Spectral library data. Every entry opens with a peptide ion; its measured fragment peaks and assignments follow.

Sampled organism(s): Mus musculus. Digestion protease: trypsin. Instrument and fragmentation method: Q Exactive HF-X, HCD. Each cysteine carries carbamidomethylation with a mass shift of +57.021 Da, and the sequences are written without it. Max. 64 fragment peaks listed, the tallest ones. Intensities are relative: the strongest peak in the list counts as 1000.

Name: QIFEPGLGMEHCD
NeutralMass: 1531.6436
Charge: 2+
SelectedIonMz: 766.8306
mz: [101.07, 104.05, 110.07, 119.08, 120.08, 129.07, 129.10, 130.09, 133.04, 136.08, 147.11, 159.09, 187.07, 195.08, 196.14, 197.13, 203.05, 212.10, 213.09, 214.16, 224.14, 229.10, 230.11, 232.11, 242.15, 260.11, 277.12, 286.14, 303.20, 318.08, 327.13, 328.17, 331.20, 343.14, 344.16, 371.21, 372.19, 389.22, 399.22, 416.29, 431.13, 442.23, 500.25, 508.20, 594.84, 722.33, 748.24, 757.82, 760.46, 816.37, 861.51, 882.37, 918.34, 960.58, 1015.40, 1020.53, 1034.55, 1068.49, 1091.60, 1126.43, 1133.62, 1188.67, 1291.51, 1302.72]
abundance: [88, 62, 65, 256, 457, 67, 166, 72, 60, 67, 182, 117, 75, 172, 124, 135, 123, 139, 103, 455, 129, 72, 1000, 399, 220, 118, 257, 179, 88, 82, 89, 62, 153, 103, 309, 102, 131, 74, 69, 77, 127, 74, 114, 161, 130, 85, 142, 140, 220, 138, 563, 62, 73, 254, 715, 60, 106, 80, 132, 59, 76, 633, 155, 217]
assignment: ["a1", "imm M", "imm H", null, "imm F", null, null, null, "imm C(cam)", null, null, null, null, null, null, null, null, null, null, "a2", "b2-H2O", null, null, null, "b2", null, null, null, null, null, null, null, null, null, null, "b3-H2O", "b3-NH3", "b3", null, null, "y3", null, "b4-H2O", "y9²⁺", null, null, "y6", "precursor-H2O²⁺", null, null, null, null, "y8", null, "y9", null, null, null, null, "y10-H2O", null, null, "y11", null]
Est. probability: 0.99

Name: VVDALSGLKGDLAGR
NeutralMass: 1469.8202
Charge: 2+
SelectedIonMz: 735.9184
mz: [102.06, 110.07, 120.08, 129.10, 130.09, 136.08, 147.11, 171.15, 175.12, 183.15, 185.16, 199.14, 199.18, 201.12, 211.14, 215.84, 215.87, 227.18, 244.09, 244.17, 286.14, 300.16, 303.95, 314.17, 357.22, 385.21, 399.22, 405.15, 416.26, 470.30, 487.27, 498.30, 518.24, 543.82, 579.34, 588.31, 589.32, 630.30, 636.85, 642.34, 644.37, 656.36, 686.38, 716.41, 717.40, 718.36, 726.92, 755.43, 789.41, 815.34, 829.49, 886.51, 902.39, 926.43, 973.54, 989.96, 1002.52, 1041.56, 1049.44, 1055.58, 1086.63, 1157.67, 1259.58, 1272.69]
abundance: [73, 130, 196, 489, 89, 389, 126, 440, 324, 106, 126, 241, 168, 115, 138, 137, 90, 75, 84, 161, 165, 89, 86, 406, 100, 571, 213, 208, 419, 76, 330, 114, 140, 192, 488, 552, 95, 212, 705, 92, 87, 70, 278, 415, 170, 171, 245, 88, 98, 133, 175, 560, 124, 91, 1000, 75, 141, 83, 166, 153, 290, 113, 96, 306]
assignment: [null, null, null, null, null, null, null, "a2", "y1", null, null, "b2", null, "LS internal", null, null, null, null, null, null, "VDA internal", "DAL internal", null, "b3", null, "b4", "VDAL internal", null, "y4", "a5", "y10²⁺", "b5", null, "y11²⁺", "y12²⁺", "y6", null, null, "y13²⁺", "b7", null, null, "y14²⁺", "y7", null, null, "precursor-H2O²⁺", "b8", null, null, "y8", "y9", null, null, "y10", null, null, null, null, "b11", "y11", "y12", null, "y13"]
Est. probability: 0.99

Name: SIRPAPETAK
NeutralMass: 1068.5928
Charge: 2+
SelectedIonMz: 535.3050
mz: [101.07, 102.06, 110.07, 120.08, 129.10, 130.09, 136.08, 143.12, 147.11, 171.11, 173.09, 173.13, 175.12, 190.12, 201.09, 201.12, 215.14, 216.61, 218.15, 229.12, 243.14, 301.19, 303.94, 315.19, 319.20, 342.20, 357.23, 358.21, 370.69, 399.23, 417.73, 421.72, 426.73, 435.25, 449.75, 513.28, 513.79, 525.32, 526.31, 526.78, 543.30, 545.29, 576.31, 600.31, 612.35, 643.32, 711.34, 713.38, 725.42, 729.35, 740.38, 751.41, 756.41, 791.41, 797.46, 826.49, 834.45, 842.44, 852.46, 869.49, 895.50, 905.47, 923.49, 971.49]
abundance: [135, 126, 193, 138, 688, 242, 228, 109, 606, 134, 311, 117, 182, 87, 393, 802, 149, 244, 197, 940, 132, 131, 165, 109, 222, 111, 171, 201, 127, 137, 96, 113, 144, 84, 94, 87, 145, 143, 238, 202, 91, 96, 112, 667, 107, 108, 85, 289, 85, 567, 88, 373, 165, 112, 135, 88, 114, 1000, 323, 95, 182, 86, 266, 189]
assignment: [null, "imm E", null, null, "y1-H2O", "y1-NH3", null, null, "y1", null, null, "a2", null, null, null, "b2", null, null, "y2", null, null, "y3-H2O", null, null, "y3", null, "b3", null, null, null, "b8-H2O²⁺", null, "b8²⁺", "y8²⁺", null, null, null, "b5", "precursor-H2O²⁺", "precursor-NH3²⁺", null, "y5", null, null, null, null, null, "y7", null, null, null, "b7", null, null, null, null, "b8-H2O", null, "b8", "y8", "a9", null, "b9", null]
Est. probability: 0.99

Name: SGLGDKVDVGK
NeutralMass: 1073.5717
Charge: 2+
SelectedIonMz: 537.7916
mz: [102.06, 110.07, 119.08, 120.08, 129.10, 130.09, 131.08, 133.04, 133.06, 136.08, 145.06, 147.11, 157.06, 159.08, 173.13, 175.07, 175.12, 186.12, 197.13, 201.12, 203.07, 204.13, 213.09, 216.13, 226.12, 230.11, 258.14, 262.09, 279.08, 296.11, 298.10, 303.20, 303.93, 310.18, 324.10, 409.22, 418.23, 423.22, 438.14, 457.24, 465.77, 494.28, 515.25, 517.30, 520.23, 528.29, 529.28, 614.32, 635.30, 636.31, 640.29, 645.39, 657.33, 749.35, 750.35, 758.37, 772.39, 817.44, 844.50, 855.40, 871.44, 872.42, 873.43, 913.40]
abundance: [174, 184, 256, 169, 858, 365, 135, 459, 205, 428, 120, 733, 276, 116, 459, 210, 252, 141, 102, 145, 218, 540, 104, 256, 180, 183, 162, 125, 233, 1000, 176, 550, 189, 188, 251, 131, 134, 206, 105, 111, 310, 225, 110, 125, 164, 300, 113, 128, 503, 625, 105, 125, 177, 214, 506, 151, 486, 573, 307, 146, 137, 276, 395, 155]
assignment: [null, null, null, null, "y1-H2O", "y1-NH3", null, null, null, null, "b2", "y1", null, null, null, null, null, "y2-H2O", null, null, null, "y2", null, null, null, null, "b3", null, null, null, null, "y3", null, null, null, "y8²⁺", "y4", null, null, null, "y9²⁺", "y10²⁺", null, "y5", null, null, "precursor-NH3²⁺", null, null, null, null, null, null, null, null, null, "b8", "y8", null, null, "b9", null, null, null]
Est. probability: 0.99